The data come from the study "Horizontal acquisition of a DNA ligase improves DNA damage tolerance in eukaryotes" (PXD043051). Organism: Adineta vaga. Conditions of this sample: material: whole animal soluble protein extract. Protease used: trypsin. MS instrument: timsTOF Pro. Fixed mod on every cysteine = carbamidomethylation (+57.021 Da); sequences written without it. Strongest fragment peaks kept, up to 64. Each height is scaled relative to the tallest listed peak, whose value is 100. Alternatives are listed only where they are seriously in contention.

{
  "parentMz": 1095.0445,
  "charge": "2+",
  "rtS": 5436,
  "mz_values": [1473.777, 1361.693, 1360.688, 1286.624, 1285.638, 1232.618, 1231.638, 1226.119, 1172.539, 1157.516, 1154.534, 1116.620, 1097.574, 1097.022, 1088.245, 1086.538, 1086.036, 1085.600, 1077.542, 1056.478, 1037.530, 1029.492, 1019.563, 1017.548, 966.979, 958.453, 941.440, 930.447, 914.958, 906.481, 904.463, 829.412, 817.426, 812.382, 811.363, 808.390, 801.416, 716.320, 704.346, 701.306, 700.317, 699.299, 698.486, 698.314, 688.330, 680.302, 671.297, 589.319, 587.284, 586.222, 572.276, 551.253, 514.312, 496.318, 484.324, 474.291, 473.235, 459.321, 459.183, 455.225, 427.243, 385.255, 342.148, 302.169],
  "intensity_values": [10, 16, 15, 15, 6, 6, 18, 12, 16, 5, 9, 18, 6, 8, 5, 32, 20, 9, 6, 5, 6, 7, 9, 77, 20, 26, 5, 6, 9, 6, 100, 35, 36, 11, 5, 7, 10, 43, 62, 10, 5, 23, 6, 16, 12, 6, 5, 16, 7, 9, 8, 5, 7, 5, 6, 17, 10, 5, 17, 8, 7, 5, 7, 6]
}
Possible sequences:
#1 SGISQNELEDVLSLDDDVLK 99%
Monoisotopic mass: 2188.0747 Da
Precursor error: -0.1 ppm
Bond coverage: 12 of 19
Measured neutral mass: 2188.074 Da
Residues whose order the peaks leave open: S1-Q5, D17-K20
Explained peaks:
474.29,y(4)
589.32,y(5)
704.35,y(6)
817.43,y(7)
904.46,y(8)
1017.55,y(9)
1116.62,y(10)
1231.64,y(11)
1360.69,y(12)
1473.78,y(13)
473.24,b(5)
587.28,b(6)
716.32,b(7)
829.41,b(8)
958.45,b(9)
1172.54,b(11)
1285.64,b(12)
455.23,b(5)-H2O
698.31,b(7)-H2O
699.30,b(7)-NH3
812.38,b(8)-NH3
1154.53,b(11)-H2O
688.33,a(7)
801.42,a(8)
930.45,a(9)
1086.04,p-H2O²⁺
1086.54,p-NH3²⁺
459.18,SQNE internal
1361.69,y(12) 13C